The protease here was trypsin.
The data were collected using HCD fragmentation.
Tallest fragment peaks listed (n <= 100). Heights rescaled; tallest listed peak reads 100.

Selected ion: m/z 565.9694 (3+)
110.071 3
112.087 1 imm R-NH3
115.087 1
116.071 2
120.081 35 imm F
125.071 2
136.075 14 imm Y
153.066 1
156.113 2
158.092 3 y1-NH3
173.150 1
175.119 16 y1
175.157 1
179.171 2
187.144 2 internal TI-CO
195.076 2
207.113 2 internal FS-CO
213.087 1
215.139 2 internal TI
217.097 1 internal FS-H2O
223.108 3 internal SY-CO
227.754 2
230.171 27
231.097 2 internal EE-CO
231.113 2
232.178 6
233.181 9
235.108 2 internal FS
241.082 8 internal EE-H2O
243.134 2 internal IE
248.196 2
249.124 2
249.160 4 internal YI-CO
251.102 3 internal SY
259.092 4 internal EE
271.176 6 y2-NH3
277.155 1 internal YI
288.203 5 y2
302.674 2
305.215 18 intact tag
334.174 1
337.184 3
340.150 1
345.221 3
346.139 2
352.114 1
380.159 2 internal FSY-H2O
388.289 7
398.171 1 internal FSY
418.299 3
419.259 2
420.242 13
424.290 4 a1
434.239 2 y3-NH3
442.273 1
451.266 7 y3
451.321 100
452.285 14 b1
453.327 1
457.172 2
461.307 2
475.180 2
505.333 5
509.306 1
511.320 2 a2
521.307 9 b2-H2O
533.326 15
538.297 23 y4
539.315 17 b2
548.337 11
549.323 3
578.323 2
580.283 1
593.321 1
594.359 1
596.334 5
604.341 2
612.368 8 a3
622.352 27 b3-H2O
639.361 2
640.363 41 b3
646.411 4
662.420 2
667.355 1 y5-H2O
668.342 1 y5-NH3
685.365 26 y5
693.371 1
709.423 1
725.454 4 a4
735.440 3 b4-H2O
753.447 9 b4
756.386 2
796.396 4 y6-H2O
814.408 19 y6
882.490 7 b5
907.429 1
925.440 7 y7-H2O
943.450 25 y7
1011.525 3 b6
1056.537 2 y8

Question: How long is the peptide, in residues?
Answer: 11 residues in total.

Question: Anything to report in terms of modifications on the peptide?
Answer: Yes, as follows: a TMTpro tag on the N-terminus.

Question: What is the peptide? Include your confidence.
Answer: (tmtpro)-FSTIEEFSYIR (0.99)